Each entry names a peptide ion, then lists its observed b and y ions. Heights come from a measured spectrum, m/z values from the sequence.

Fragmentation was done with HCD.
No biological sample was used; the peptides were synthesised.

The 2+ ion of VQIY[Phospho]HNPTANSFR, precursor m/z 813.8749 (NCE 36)
| 175.119 | 16.0 | y1
| 228.134 | 51.0 | b2
| 322.187 | 2.0 | y2
| 341.218 | 9.0 | b3
| 409.219 | 6.0 | y3
| 522.255 | 2.0 | y9(2+)
| 523.262 | 6.0 | y4
| 584.248 | 7.0 | b4
| 594.299 | 10.0 | y5
| 643.769 | 10.0 | y10(2+)
| 695.347 | 5.0 | y6
| 700.311 | 7.0 | y11(2+)
| 721.307 | 6.0 | b5
| 792.400 | 100.0 | y7
| 835.350 | 14.0 | b6
| 906.443 | 49.0 | y8
| 1043.502 | 34.0 | y9
| 1286.531 | 11.0 | y10
| 1399.615 | 8.0 | y11

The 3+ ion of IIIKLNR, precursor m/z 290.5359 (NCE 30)
| 175.119 | 19.0 | y1
| 227.175 | 3.0 | b2
| 265.674 | 16.0 | y4(2+)
| 289.162 | 13.0 | y2
| 322.216 | 7.0 | y5(2+)
| 378.758 | 5.0 | y6(2+)
| 402.246 | 71.0 | y3
| 530.341 | 100.0 | y4
| 643.425 | 22.0 | y5

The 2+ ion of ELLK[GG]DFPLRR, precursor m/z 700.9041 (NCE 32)
| 175.119 | 66.0 | y1
| 243.134 | 24.0 | b2
| 344.716 | 27.0 | y5(2+)
| 523.299 | 16.0 | y7(2+)
| 541.357 | 15.0 | y4
| 579.841 | 18.0 | y8(2+)
| 636.383 | 34.0 | y9(2+)
| 688.425 | 100.0 | y5
| 713.383 | 31.0 | b5
| 803.452 | 10.0 | y6
| 860.451 | 7.0 | b6
| 1226.689 | 32.0 | b9

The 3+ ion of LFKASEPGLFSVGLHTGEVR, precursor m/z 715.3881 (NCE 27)
| 175.119 | 8.6 | y1
| 261.160 | 31.4 | b2
| 274.187 | 22.9 | y2
| 349.683 | 5.7 | y6(2+)
| 389.255 | 7.1 | b3
| 434.735 | 7.1 | y8(2+)
| 460.292 | 20.0 | b4
| 484.270 | 4.3 | y9(2+)
| 527.786 | 7.1 | y10(2+)
| 561.299 | 14.3 | y5
| 601.320 | 12.9 | y11(2+)
| 657.862 | 4.3 | y12(2+)
| 676.366 | 21.4 | b6
| 698.358 | 27.1 | y6
| 734.899 | 100.0 | y14(2+)
| 799.420 | 17.1 | y15(2+)
| 811.442 | 10.0 | y7
| 830.441 | 5.7 | b8
| 842.936 | 32.9 | y16(2+)
| 868.464 | 28.6 | y8
| 878.455 | 57.1 | y17(2+)
| 935.989 | 15.7 | b18(2+)
| 942.502 | 32.9 | y18(2+)
| 967.532 | 8.6 | y9
| 1054.564 | 12.9 | y10
| 1177.625 | 5.7 | b11
| 1201.632 | 10.0 | y11

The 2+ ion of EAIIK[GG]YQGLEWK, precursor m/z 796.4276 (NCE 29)
| 147.113 | 15.0 | y1
| 201.087 | 58.0 | b2
| 314.171 | 49.0 | b3
| 333.192 | 28.0 | y2
| 462.235 | 17.0 | y3
| 575.319 | 8.0 | y4
| 583.304 | 22.0 | y8(2+)
| 632.340 | 36.0 | y5
| 639.846 | 49.0 | y9(2+)
| 669.393 | 15.0 | b5
| 696.388 | 18.0 | y10(2+)
| 760.399 | 26.0 | y6
| 923.462 | 100.0 | y7
| 1165.600 | 91.0 | y8
| 1278.684 | 43.0 | y9

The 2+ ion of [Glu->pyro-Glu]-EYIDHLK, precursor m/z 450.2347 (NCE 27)
| 147.113 | 22.0 | y1
| 256.645 | 2.0 | y4(2+)
| 260.197 | 25.0 | y2
| 275.103 | 8.0 | b2
| 313.187 | 37.0 | y5(2+)
| 388.187 | 7.0 | b3
| 394.719 | 8.0 | y6(2+)
| 397.256 | 35.0 | y3
| 503.214 | 2.0 | b4
| 512.283 | 100.0 | y4
| 625.367 | 34.0 | y5
| 640.273 | 23.0 | b5
| 753.357 | 8.0 | b6

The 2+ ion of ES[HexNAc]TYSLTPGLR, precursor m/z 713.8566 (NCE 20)
| 175.119 | 3.0 | y1
| 442.277 | 100.0 | y4
| 504.280 | 4.0 | y9(2+)
| 543.325 | 58.0 | y5
| 656.409 | 26.0 | y6
| 743.441 | 34.0 | y7
| 906.504 | 11.0 | y8
| 1007.552 | 5.0 | y9

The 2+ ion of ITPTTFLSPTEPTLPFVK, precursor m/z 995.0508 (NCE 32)
| 147.113 | 4.0 | y1
| 215.139 | 9.0 | b2
| 246.181 | 11.0 | y2
| 312.192 | 5.0 | b3
| 393.250 | 3.0 | y3
| 413.239 | 3.0 | b4
| 490.302 | 100.0 | y4
| 514.287 | 3.0 | b5
| 564.819 | 4.0 | y10(2+)
| 603.386 | 8.0 | y5
| 608.335 | 2.0 | y11(2+)
| 661.356 | 11.0 | b6
| 704.434 | 2.0 | y6
| 738.411 | 3.0 | y13(2+)
| 774.440 | 4.0 | b7
| 801.487 | 53.0 | y7
| 839.459 | 2.0 | y15(2+)
| 861.472 | 3.0 | b8
| 887.985 | 8.0 | y16(2+)
| 930.529 | 7.0 | y8
| 1031.577 | 5.0 | y9
| 1128.630 | 90.0 | y10
| 1215.662 | 75.0 | y11
| 1285.667 | 2.0 | b12
| 1328.746 | 30.0 | y12
| 1475.814 | 13.0 | y13
| 1576.862 | 7.0 | y14
| 1677.910 | 2.0 | y15
| 1774.963 | 3.0 | y16

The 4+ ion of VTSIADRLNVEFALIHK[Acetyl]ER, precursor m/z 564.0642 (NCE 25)
| 201.123 | 12.0 | b2
| 306.167 | 2.0 | y4(2+)
| 362.709 | 1.0 | y5(2+)
| 419.251 | 1.0 | y6(2+)
| 474.267 | 1.0 | y3
| 528.303 | 3.0 | y8(2+)
| 556.318 | 2.0 | y13(3+)
| 592.825 | 1.0 | y9(2+)
| 594.660 | 4.0 | y14(3+)
| 611.326 | 5.0 | y4
| 618.339 | 23.0 | y15(3+)
| 642.359 | 1.0 | y10(2+)
| 656.034 | 13.0 | y16(3+)
| 685.044 | 100.0 | y17(3+)
| 718.727 | 32.0 | y18(3+)
| 724.410 | 3.0 | y5
| 837.494 | 1.0 | y6

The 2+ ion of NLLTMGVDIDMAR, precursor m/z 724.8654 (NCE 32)
| 175.119 | 8.0 | y1
| 228.134 | 60.0 | b2
| 246.156 | 3.0 | y2
| 341.218 | 42.0 | b3
| 377.197 | 27.0 | y3
| 442.266 | 11.0 | b4
| 492.223 | 9.0 | y4
| 504.236 | 3.0 | y9(2+)
| 605.308 | 32.0 | y5
| 630.328 | 1.0 | b6
| 720.334 | 28.0 | y6
| 819.403 | 13.0 | y7
| 876.424 | 78.0 | y8
| 1007.465 | 54.0 | y9
| 1108.513 | 100.0 | y10
| 1203.575 | 5.0 | b11
| 1221.597 | 43.0 | y11